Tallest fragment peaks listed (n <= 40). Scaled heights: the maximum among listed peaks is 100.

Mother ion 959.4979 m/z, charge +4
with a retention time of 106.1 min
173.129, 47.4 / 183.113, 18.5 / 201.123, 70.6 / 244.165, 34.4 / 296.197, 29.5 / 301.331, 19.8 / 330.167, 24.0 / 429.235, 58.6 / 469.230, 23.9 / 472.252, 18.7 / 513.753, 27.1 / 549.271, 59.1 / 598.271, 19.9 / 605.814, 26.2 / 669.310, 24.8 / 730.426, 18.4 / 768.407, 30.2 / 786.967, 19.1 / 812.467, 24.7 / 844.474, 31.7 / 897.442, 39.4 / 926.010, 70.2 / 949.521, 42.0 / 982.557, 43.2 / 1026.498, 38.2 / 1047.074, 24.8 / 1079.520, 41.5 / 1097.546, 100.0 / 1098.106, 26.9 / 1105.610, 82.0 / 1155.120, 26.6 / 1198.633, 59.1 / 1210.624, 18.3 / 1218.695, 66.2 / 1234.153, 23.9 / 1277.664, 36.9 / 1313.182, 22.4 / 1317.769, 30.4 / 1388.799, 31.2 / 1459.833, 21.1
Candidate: VTLDPELEEALASASDTELYDLAAVLGVHNLLNNPK, 99%
Formula: C169H272N42O59 | Calculated mass: 3833.9575 Da | Mass error: +1.3 ppm | Share of listed intensity explained: 87% | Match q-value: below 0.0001 | Species: Mus musculus | Residues whose order the peaks leave open: V1-T2, L3-D4, P5-L7, D16-T17, G27-V28, N30-L32, P35-K36
Identified fragments: 1097.546 b10 | 1105.610 y10 | 201.123 b2 | 926.010 y17++ | 1218.695 y11 | 1198.633 y22++ | 429.235 b4 | 173.129 a2 | 982.557 y18++ | 949.521 y8 | 1079.520 b10-H2O | 1026.498 b9 | 1277.664 y24++ | 244.165 y2 | 844.474 y16++ | 1388.799 y13 | 1317.769 y12 | 768.407 b7 | 296.197 b3-H2O | 1155.120 y21++ | 1047.074 y19++ | 669.310 PELEEA internal | 812.467 y7 | 330.167 TLD internal | 469.230 PELE internal | 1234.153 y23++ | 1313.182 y25++ | 1459.833 y14 | 598.271 PELEE internal | 786.967 y15++ | 472.252 y4 | 183.113 b2-H2O | 730.426 y14++ | 1210.624 b11

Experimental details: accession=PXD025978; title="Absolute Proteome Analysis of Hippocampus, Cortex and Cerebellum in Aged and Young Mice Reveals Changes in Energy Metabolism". Sample source (organism): Mus musculus. Conditions of this sample: strain: C57BL/10J; extract: SDS lysate, MED FASP LysC and trypsin digest. Enzymatic digestion was performed using trypsin. Instrument and fragmentation method: Q Exactive HF, HCD.